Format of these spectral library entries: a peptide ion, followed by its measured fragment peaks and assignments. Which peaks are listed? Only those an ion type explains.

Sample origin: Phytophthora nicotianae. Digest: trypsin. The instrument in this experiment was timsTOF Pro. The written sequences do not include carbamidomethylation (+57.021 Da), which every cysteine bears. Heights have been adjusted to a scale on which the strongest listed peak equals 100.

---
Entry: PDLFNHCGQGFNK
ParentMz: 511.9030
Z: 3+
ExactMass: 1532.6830
Mz: [474.206,563.742,587.291,650.328,709.824,793.335,810.362,947.420,1061.459,1109.464,1126.478,1208.524,1321.617,1387.595,1419.629,1436.640,1533.693]
height: [5.55,4.28,3.74,9.39,3.14,3.65,13.07,3.03,6.15,2.57,1.95,9.28,26.73,7.55,3.45,45.95,100.00]
ion: ["y8++","b10++","b5","y6","y12-H2O++","y7-NH3","y7","y8","y9","b10-NH3","b10","y10","y11","b12","y12-NH3","y12","parent"]
Conf.: very strong, 99%

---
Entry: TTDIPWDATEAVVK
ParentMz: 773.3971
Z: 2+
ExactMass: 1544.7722
Mz: [300.120,318.132,403.223,413.206,431.218,717.416,832.444,1018.528,1115.578,1343.707]
height: [4.93,11.55,8.54,1.29,9.96,3.65,4.54,9.20,100.00,2.27]
ion: ["b3-H2O","b3","a4","b4-H2O","b4","y7","y8","y9","y10","y12"]
Conf.: very strong, 99%

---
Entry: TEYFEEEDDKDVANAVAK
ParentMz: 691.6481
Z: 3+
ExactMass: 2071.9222
Mz: [231.100,394.165,440.184,541.230,672.407,758.342,787.432,915.528,921.928,977.444,1030.559,1403.666,1532.727,1679.783,1842.846,1971.887,2072.942]
height: [1.48,2.98,1.82,1.59,1.65,1.19,2.51,1.61,10.20,2.24,1.09,10.90,21.25,40.77,100.00,8.67,37.87]
ion: ["b2","b3","int(EYF)","b4","y7","y14-NH3++","y8","y9","y16++","y17-H2O++","y10","y13","y14","y15","y16","y17","parent"]
Conf.: very strong, 99%